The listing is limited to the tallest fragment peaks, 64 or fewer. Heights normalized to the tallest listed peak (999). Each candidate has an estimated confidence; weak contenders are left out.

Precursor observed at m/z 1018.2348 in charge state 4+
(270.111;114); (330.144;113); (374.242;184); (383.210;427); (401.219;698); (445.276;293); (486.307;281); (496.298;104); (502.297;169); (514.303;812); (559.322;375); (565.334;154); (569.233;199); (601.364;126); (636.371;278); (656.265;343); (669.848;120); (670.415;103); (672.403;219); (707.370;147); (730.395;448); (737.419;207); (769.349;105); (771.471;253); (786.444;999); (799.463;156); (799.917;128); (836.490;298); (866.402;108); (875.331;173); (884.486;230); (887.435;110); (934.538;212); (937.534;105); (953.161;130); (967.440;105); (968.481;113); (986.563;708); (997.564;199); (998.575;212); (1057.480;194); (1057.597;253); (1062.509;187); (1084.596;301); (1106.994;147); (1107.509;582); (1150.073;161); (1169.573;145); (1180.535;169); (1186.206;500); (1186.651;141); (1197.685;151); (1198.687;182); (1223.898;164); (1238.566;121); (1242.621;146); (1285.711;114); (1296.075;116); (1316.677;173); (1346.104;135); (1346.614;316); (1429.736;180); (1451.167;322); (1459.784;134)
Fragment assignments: 1062.51: y9; 1057.48: y17²⁺; 1106.99: y18²⁺ +V; 1346.10: y22²⁺; 1451.17: y24²⁺ +PI; 1186.21: y31³⁺; 1223.90: y32³⁺ +I; 401.22: b3 +LTW; 514.30: b4 +I; 968.48: b9; 1169.57: b11 +NS; 383.21: b3-H2O; 496.30: b4-H2O; 486.31: a4; 569.23: internal-PGDANN; 1346.61: y22²⁺+i
First choice: LTWIPGDANNSPITDYVVQFEEDQFQPGVWHDHSK
Match confidence: tentative
Other possibilities: none close

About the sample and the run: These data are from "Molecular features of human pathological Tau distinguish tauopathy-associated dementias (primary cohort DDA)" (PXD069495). The sample was sourced from Homo sapiens. Sample details: material: cerebral cortex; clinical group: Alzheimer disease; extract: sarkosyl-insoluble fraction. Protein cleavage by trypsin. Spectra from timsTOF Pro.